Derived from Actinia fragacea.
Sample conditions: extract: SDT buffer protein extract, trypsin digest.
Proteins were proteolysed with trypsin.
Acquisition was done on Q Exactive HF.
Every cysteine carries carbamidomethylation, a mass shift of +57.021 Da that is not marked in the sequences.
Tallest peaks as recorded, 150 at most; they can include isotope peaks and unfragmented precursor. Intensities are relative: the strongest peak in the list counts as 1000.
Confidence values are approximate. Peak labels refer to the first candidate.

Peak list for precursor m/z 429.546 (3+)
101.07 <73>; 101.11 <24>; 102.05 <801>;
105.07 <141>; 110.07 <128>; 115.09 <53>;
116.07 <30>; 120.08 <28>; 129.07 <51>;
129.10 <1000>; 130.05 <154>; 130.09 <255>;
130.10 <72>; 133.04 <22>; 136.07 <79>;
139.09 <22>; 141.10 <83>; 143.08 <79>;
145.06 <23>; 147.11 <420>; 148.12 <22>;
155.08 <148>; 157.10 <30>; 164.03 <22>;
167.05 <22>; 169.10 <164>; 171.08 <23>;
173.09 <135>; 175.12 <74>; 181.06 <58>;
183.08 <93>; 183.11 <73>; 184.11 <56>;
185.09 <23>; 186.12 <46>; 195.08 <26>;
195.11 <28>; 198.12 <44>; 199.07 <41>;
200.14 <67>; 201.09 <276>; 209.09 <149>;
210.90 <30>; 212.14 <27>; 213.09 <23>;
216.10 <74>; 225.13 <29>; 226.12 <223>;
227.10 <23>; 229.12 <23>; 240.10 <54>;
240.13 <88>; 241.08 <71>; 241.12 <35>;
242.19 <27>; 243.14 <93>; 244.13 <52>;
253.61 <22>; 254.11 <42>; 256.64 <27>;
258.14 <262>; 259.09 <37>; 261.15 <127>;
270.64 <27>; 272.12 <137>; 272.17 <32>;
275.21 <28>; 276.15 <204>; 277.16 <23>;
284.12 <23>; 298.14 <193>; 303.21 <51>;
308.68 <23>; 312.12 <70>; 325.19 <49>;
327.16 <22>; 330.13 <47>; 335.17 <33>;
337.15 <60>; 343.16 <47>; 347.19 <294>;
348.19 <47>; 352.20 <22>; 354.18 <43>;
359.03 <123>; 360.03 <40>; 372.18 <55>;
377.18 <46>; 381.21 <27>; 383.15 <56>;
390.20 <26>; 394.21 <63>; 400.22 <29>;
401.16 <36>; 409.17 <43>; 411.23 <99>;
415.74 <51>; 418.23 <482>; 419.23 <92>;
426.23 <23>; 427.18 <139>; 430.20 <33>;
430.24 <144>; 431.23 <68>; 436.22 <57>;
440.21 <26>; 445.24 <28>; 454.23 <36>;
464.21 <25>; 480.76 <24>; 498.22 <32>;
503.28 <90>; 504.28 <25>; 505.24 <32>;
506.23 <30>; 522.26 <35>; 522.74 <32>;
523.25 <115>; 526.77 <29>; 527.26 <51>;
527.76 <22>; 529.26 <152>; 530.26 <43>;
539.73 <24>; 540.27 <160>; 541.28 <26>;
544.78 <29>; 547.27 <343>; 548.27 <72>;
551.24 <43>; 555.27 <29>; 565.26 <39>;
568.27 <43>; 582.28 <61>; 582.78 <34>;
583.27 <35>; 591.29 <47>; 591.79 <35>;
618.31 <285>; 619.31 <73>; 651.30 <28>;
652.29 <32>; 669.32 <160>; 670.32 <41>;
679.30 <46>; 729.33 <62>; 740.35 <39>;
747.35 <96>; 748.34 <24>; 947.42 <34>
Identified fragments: 147.11 [y1] | 276.15 [y2] | 347.19 [y3] | 418.23 [y4] | 547.27 [y5] | 618.31 [y6] | 747.35 [y7] | 947.42 [y9] | 522.74 [y10^2+] | 243.14 [b2] | 411.23 [b4] | 540.27 [b5] | 270.64 [b5^2+] | 669.32 [b6] | 740.35 [b7] | 129.10 [y1-H2O] | 130.09 [y1-NH3] | 258.14 [y2-H2O] | 400.22 [y4-H2O] | 529.26 [y5-H2O] | 729.33 [y7-H2O] | 225.13 [b2-H2O] | 226.12 [b2-NH3] | 394.21 [b4-NH3] | 522.26 [b5-H2O] | 523.25 [b5-NH3] | 651.30 [b6-H2O] | 652.29 [b6-NH3] | 254.11 [int(AEA-H2O)] | 272.12 [int(AEA)] | 298.14 [int(PAE)] | 312.12 [int(AEE-H2O)] | 330.13 [int(AEE)] | 343.16 [int(AEAA)] | 401.16 [int(AEEA)] | 426.23 [int(KPAE)] | 427.18 [int(PAEE)] | 498.22 [int(PAEEA)] | 101.11 [imm. K] | 102.05 [imm. E] | 130.10 [y1-H2O isotope] | 148.12 [y1 isotope] | 277.16 [y2 isotope] | 348.19 [y3 isotope] | 419.23 [y4 isotope] | 530.26 [y5-H2O isotope] | 541.28 [b5 isotope] | 548.27 [y5 isotope] | 619.31 [y6 isotope] | 670.32 [b6 isotope] | 748.34 [y7 isotope]
Peptide call: NKPAEEAEAAEK
Conf.: 0.99
Other possibilities: none in contention
PTMs: none
Elemental formula: C53H87N15O22
Monoisotopic mass: 1285.6150 Da
Share of listed intensity explained: 57%
Bond coverage: 10 of 11
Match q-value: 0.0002
Precursor neutral mass: 1285.616 Da
Residues whose order the peaks leave open: N1-K2